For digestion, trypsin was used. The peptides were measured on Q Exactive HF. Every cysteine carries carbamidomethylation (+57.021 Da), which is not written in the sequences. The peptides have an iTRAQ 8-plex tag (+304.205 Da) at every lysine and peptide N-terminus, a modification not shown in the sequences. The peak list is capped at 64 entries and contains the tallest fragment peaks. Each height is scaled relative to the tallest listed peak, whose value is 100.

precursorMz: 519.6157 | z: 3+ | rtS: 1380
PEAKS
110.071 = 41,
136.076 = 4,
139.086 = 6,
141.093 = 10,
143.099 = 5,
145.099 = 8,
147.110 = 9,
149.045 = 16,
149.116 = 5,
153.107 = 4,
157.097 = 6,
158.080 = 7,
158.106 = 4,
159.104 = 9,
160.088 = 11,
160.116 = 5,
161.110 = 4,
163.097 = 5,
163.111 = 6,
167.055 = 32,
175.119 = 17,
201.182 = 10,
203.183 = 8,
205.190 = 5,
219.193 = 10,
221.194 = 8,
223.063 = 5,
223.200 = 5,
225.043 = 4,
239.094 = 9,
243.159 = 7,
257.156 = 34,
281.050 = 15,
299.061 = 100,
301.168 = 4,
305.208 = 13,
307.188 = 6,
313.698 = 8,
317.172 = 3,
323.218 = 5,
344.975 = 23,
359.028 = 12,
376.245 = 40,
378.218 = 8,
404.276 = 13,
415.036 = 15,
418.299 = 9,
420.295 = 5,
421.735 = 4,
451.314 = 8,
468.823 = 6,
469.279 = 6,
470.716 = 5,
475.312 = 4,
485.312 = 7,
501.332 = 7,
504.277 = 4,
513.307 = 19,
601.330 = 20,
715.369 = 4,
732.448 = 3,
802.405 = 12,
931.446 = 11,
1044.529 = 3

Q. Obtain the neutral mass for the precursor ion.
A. It comes to 1555.825 Da, via (m/z − 1.00728) × 3.

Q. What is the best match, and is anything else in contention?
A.
* AHLESNPSLER (0.99)

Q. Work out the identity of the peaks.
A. imm H (110.07); y1 (175.12); b2^2 (257.16); y5^2 (301.17); b3^2 (313.70); b1 (376.25); b4^2 (378.22); b5^2 (421.74); a2 (485.31); y4 (504.28); b2 (513.31); y5 (601.33); y6 (715.37); y7 (802.41); y8 (931.45); y9 (1044.53)

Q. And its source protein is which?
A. 60S acidic ribosomal protein P0 (C7M84_022653, A0A3R7T0I1), residues 67 to 77.